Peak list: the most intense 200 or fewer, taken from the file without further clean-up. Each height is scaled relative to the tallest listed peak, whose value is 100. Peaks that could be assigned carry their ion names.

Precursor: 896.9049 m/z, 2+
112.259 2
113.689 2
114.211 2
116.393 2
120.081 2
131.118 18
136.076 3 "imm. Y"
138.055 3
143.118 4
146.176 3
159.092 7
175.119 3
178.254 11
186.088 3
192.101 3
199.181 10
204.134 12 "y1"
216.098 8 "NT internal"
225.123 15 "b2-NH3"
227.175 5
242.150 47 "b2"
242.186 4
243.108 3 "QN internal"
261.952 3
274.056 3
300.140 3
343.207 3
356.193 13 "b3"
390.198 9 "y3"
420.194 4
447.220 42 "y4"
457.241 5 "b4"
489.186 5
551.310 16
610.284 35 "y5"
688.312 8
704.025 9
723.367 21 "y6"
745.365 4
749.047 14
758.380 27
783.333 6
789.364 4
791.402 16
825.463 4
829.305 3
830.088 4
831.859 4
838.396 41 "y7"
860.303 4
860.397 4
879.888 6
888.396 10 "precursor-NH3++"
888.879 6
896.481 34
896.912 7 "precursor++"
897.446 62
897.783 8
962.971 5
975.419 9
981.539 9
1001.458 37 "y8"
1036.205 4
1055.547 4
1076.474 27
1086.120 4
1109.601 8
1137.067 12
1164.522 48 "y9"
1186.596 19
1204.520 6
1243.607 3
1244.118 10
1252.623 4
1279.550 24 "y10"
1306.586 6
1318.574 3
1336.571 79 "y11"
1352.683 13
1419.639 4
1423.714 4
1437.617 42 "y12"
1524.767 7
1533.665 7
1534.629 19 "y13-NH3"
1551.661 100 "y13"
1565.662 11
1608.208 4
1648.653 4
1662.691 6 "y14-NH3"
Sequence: IQNTGDYYDLYGGEK(+57.02)
Assignment confidence: 0.45
Could also be: IQNTGDYYDLYGGE(+57.02)K, probability 0.30; something else, probability 0.25
These differ only in where the modification sits.
Precursor neutral mass: 1791.795 Da

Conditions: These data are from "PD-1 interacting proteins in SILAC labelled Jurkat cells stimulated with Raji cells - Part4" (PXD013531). The analysed material came from Homo sapiens. Experimental condition: strain: Jurkat T cells with heavy-labelled Raji B cells; material: PD-1-OST affinity-purified complexes from cell lysate; extract: Strep-Tactin affinity purification. Protease used: trypsin. Instrument: Orbitrap Fusion Lumos. Peaks come from MaxQuant's processed lists, in which most multiply charged fragments are given as 1+.